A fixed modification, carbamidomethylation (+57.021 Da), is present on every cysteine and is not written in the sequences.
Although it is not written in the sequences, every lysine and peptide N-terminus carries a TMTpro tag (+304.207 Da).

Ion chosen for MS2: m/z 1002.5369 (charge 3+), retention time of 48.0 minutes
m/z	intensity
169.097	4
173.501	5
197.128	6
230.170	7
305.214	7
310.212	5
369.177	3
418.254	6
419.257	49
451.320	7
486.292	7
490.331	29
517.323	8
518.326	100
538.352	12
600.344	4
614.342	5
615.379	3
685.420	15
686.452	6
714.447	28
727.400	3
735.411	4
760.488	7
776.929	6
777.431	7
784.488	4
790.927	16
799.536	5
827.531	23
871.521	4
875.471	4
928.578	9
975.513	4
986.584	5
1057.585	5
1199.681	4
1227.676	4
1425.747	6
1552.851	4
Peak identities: 451.320 is y1 +K; 538.352 is y2 +S; 685.420 is y3 +F; 784.488 is y4 +V; 871.521 is y5 +S; 1057.585 is y7 +GE; 1425.747 is y11; 1227.676 is b11; 614.342 is b11^2; 790.927 is b15^2; 1199.681 is a11; 305.214 is whole tag
Call: TGARPGGTPGAPAGQPAAEGESVFSK
Probability correct: 90%
Other contenders: nothing close
Mods: only the fixed ones
Formula: C118[13C]14H211N33[15N]4O42
Monoisotopic mass: 3004.5863 Da
Precursor error: +0.8 ppm
Share of listed intensity explained: 20%
Source protein: Protein bassoon (Bsn, O88778)
Location: 3885-3910
Order taken from the database: T1-A11, P12-Q15, P16-E19, G20-E21

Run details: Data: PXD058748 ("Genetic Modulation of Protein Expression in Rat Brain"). Sample source (organism): Rattus norvegicus. Sample details: material: whole brain. Enzyme: trypsin. Instrument and fragmentation method: Orbitrap Fusion, HCD.